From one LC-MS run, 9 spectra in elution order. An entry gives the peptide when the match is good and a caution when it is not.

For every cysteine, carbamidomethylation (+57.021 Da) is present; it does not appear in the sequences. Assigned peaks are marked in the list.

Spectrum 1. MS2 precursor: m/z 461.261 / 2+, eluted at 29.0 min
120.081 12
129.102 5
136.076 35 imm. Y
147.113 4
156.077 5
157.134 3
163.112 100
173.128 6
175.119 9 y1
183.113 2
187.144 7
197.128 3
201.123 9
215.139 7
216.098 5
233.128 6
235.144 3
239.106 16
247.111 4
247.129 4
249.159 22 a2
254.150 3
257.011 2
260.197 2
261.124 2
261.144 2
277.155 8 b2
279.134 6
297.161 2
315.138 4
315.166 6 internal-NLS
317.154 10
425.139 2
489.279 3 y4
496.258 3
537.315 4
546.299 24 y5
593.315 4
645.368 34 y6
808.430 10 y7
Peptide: LYVGNLSR
Posterior probability: 0.99
Calculated monoisotopic mass: 920.5080 Da
Share of listed intensity explained: 38%
Cleavages seen: 5 of 7
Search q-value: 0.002

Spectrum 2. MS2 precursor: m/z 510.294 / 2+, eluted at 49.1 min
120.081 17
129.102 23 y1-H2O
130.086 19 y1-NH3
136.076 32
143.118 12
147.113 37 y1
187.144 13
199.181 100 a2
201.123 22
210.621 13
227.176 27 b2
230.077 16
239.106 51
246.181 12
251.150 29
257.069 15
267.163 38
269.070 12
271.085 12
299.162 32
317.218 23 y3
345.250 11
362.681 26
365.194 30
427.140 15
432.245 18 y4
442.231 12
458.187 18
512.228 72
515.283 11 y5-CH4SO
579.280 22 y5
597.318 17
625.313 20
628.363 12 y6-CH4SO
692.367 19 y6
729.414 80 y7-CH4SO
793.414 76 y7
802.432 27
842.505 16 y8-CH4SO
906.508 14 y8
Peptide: LLTLM[Oxidation]DGLK
Posterior probability: 0.99
Calculated monoisotopic mass: 1018.5733 Da
Share of listed intensity explained: 46%
Cleavages seen: 7 of 8
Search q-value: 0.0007

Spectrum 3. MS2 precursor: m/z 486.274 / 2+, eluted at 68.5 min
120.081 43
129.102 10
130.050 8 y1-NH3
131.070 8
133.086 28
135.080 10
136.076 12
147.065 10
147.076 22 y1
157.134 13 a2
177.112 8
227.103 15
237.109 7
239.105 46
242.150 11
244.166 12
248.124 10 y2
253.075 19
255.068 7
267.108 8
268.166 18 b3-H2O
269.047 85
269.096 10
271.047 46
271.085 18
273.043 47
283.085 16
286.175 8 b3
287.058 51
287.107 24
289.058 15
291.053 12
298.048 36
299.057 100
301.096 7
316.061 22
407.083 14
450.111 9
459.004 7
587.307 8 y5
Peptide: ALTVPELTQ
Posterior probability: 0.65

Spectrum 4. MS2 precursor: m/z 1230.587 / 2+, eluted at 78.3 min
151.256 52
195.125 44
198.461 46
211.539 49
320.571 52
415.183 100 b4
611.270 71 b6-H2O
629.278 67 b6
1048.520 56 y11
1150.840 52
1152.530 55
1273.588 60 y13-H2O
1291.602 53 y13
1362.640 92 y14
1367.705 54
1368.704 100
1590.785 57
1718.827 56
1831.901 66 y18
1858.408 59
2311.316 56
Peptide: LADDVDLEQVANETHGHVGADLAA
Posterior probability: 0.90
Calculated monoisotopic mass: 2459.1565 Da
Share of listed intensity explained: 44%
Cleavages seen: 5 of 23
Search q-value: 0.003

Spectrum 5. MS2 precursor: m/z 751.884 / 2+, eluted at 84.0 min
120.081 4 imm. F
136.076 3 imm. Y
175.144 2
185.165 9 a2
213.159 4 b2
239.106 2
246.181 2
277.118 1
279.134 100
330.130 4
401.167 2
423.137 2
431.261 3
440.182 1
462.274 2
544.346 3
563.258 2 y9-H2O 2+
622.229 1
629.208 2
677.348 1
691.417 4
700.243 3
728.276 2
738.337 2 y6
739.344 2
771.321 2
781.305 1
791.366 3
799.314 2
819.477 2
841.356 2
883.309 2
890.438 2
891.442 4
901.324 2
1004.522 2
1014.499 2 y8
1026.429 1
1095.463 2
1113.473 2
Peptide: LVFEYINNTDFK
Posterior probability: 0.40

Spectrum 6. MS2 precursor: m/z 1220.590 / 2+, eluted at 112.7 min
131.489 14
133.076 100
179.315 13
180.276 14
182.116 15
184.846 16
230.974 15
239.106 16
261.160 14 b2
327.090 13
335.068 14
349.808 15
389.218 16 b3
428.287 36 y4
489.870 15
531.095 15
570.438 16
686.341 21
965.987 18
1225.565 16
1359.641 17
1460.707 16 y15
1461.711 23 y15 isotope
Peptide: FLQSFDEITAMTGDGVNDAPALK
Posterior probability: 0.60

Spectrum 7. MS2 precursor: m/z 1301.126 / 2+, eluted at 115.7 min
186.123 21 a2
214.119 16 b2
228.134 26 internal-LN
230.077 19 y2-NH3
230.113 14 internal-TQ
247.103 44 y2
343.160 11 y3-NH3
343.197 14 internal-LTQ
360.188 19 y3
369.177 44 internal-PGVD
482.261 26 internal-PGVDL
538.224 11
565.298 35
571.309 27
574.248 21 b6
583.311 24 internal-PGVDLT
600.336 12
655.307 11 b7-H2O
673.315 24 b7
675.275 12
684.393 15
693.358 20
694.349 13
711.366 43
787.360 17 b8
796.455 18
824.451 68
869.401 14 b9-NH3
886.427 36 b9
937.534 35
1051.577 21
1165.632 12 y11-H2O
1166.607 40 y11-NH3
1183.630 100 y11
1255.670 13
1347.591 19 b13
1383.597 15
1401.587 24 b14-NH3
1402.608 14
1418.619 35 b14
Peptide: NVSTGDVNVEM[Oxidation]NAAPGVDLTQLLNN
Posterior probability: 0.90
Calculated monoisotopic mass: 2600.2388 Da
Share of listed intensity explained: 63%
Cleavages seen: 9 of 24
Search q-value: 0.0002

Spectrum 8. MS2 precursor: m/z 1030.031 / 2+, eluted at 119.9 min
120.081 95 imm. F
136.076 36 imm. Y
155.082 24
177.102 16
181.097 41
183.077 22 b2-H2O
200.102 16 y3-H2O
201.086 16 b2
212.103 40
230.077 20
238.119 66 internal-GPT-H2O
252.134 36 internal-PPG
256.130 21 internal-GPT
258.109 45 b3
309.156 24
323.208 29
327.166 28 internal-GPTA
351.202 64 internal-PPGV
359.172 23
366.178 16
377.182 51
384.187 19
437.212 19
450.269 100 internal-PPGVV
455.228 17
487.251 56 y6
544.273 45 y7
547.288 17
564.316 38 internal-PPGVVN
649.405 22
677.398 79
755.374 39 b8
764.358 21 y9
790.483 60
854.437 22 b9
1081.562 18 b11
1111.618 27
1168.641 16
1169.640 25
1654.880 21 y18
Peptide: EAGFPPGVVNIITGYGPTAGAA
Posterior probability: 0.90
Calculated monoisotopic mass: 2058.0422 Da
Share of listed intensity explained: 58%
Cleavages seen: 9 of 21
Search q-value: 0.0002

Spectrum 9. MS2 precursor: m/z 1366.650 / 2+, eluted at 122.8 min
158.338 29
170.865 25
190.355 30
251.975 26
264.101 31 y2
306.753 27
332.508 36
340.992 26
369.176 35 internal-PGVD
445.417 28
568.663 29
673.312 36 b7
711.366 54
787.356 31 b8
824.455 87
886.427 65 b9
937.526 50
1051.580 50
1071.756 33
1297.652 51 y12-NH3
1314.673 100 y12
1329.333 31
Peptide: NVSTGDVNVEM[Oxidation]NAAPGVDLTQLLNNM
Posterior probability: 0.60

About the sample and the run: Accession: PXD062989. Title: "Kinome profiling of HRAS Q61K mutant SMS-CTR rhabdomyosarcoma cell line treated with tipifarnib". The biological source of the sample is Homo sapiens. Study of adaptive kinome responses to the farnesyltransferase inhibitor tipifarnib in an HRAS Q61K mutant fusion-negative rhabdomyosarcoma cell line. Cells were exposed to 100 nM tipifarnib for 24 or 48 hours, and active kinases were captured by multiplexed kinase inhibitor beads for LC-MS profiling. Experimental condition: strain: SMS-CTR; material: rhabdomyosarcoma cell line; genotype: HRAS Q61K mutant; extract: multiplexed kinase inhibitor bead enrichment. Enzyme used for proteolysis: trypsin. The mass spectrometer used was Q Exactive HF, with HCD as the fragmentation method.